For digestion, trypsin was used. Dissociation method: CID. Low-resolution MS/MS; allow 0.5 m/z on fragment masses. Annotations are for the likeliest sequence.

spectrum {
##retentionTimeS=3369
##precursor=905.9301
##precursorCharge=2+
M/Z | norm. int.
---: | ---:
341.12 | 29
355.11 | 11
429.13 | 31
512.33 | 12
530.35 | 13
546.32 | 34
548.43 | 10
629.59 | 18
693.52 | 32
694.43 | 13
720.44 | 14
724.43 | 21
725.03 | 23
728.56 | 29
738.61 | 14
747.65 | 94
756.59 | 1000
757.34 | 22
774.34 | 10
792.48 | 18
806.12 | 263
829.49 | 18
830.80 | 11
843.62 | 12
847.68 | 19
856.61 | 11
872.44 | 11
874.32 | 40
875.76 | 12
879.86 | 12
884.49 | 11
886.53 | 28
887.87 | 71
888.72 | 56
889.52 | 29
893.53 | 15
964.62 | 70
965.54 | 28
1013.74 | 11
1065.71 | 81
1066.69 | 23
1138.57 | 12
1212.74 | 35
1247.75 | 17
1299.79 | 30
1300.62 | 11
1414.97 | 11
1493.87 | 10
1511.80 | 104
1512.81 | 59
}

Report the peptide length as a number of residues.
The peptide is 17 residues long.

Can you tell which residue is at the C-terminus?
K = lysine.

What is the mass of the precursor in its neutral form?
From (m/z − 1.00728) × 2 we get 1809.846 Da.

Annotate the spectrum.
546.32 [y5]; 693.52 [y6]; 694.43 [y6 M+1]; 728.56 [b7-H2O]; 747.65 [y14-H2O++]; 756.59 [y14++]; 806.12 [y15++]; 886.53 [b9-H2O]; 964.62 [y9]; 965.54 [y9 M+1]; 1065.71 [y10]; 1066.69 [y10 M+1]; 1212.74 [y11]; 1247.75 [b12-H2O]; 1299.79 [y12]; 1300.62 [y12 M+1]; 1511.80 [y14]; 1512.81 [y14 M+1]

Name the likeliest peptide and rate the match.
VTVPDSFTGDVM(+15.99)GDLNK 99%

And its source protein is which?
Elongation factor G (SAMN02745229_02341, A0A1M5ZJ88, Butyrivibrio fibrisolvens), residues 603 to 619.

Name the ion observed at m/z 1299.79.
At m/z 1299.79 the ion is y12, which denotes the last 12 residues (SFTGDVMGDLNK), charge 1+.

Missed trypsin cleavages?
Zero.

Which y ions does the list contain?
y5, y6, y9, y10, y11, y12, y14 and y15.